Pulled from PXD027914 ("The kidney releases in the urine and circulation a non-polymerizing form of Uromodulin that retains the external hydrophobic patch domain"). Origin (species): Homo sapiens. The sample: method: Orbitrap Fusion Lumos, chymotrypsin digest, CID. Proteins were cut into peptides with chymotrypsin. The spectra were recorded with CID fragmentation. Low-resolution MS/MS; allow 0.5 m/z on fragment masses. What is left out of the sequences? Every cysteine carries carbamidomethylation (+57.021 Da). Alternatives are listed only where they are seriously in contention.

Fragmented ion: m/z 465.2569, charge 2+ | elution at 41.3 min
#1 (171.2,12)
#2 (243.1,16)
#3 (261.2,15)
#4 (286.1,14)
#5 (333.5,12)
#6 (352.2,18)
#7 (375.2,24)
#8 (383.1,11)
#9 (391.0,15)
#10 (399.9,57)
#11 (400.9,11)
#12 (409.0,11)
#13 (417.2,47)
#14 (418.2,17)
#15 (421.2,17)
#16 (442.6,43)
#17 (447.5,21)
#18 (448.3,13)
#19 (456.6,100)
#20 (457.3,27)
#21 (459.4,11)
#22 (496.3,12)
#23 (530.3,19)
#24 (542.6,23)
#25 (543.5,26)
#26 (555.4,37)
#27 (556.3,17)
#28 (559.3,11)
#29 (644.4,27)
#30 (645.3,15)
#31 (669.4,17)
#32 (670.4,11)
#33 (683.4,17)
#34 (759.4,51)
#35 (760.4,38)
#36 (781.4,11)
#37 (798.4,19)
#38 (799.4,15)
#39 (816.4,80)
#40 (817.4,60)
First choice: IGDNLREL, 0.99
Matched intensity: 53%; Bonds covered: 7 of 7; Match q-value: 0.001; From protein: Apolipoprotein A-IV (APOA4, P06727); Measured neutral mass: 928.499 Da; Residues the ladder does not order: none
Matched peaks: b2 = 171.2, y2-H2O = 243.1, y2 = 261.2, b3 = 286.1, b4-NH3 = 383.1, b7^2 or y7-H2O^2 = 399.9, y3 = 417.2, y3+i = 418.2, precursor-H2O^2 = 456.6, b5-NH3 = 496.3, y4 = 530.3, y5 = 644.4, y5+i = 645.3, b6 = 669.4, y6 = 759.4, b7-NH3 = 781.4, b7 = 798.4, y7 = 816.4